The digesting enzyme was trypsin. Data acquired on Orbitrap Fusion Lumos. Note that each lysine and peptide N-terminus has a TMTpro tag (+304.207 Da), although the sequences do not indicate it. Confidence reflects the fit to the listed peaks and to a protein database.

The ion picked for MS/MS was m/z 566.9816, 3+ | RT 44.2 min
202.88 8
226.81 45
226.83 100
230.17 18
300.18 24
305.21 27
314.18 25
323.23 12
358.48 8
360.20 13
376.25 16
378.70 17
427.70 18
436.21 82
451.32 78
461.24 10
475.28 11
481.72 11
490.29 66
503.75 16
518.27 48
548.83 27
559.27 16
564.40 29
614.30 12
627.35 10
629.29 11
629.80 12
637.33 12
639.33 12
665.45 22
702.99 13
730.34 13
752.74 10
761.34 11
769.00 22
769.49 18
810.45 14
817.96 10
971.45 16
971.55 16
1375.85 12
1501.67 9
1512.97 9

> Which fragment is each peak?
- 305.21: tag ion
- 314.18: b3++
- 376.25: b1
- 378.70: b4++
- 427.70: b5-NH3++
- 436.21: b5++
- 451.32: y1
- 490.29: b2
- 559.27: b7-H2O++
- 564.40: y2
- 627.35: b3
- 665.45: y3

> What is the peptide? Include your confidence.
ANHEDYTIK
Certainty: 0.99